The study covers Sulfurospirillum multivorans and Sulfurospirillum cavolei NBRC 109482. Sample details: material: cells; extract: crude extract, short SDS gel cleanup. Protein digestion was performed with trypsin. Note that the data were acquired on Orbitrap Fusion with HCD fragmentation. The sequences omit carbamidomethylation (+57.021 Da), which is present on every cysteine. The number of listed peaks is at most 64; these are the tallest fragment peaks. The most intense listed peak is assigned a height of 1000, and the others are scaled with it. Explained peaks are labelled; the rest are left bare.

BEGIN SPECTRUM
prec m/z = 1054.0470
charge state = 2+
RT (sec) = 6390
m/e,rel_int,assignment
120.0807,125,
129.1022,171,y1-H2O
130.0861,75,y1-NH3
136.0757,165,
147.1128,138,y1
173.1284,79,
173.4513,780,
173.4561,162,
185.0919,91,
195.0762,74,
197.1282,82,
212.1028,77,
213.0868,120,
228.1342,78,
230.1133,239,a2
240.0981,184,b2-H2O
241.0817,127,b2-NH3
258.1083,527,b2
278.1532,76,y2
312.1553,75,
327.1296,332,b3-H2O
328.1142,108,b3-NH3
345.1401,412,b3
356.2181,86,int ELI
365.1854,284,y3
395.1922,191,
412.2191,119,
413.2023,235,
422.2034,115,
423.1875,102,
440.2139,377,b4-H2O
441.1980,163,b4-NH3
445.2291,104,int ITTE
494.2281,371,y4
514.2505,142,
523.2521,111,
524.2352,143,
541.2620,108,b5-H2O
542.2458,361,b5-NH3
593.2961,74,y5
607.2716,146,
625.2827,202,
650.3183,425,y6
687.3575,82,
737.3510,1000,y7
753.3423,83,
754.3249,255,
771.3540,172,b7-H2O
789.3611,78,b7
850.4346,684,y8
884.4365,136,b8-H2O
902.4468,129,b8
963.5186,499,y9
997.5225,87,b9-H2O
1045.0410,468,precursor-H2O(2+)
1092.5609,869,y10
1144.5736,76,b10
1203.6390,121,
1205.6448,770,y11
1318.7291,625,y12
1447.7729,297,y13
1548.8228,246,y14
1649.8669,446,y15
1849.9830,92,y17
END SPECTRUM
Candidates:
1) QESITTELIEIISGVESMK 99%
Modified residues: none | Error: +1.3 ppm | Matched intensity: 74% | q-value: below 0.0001 | Neutral mass: 2106.079 Da | Order not fixed by the main ion series: Q1-E2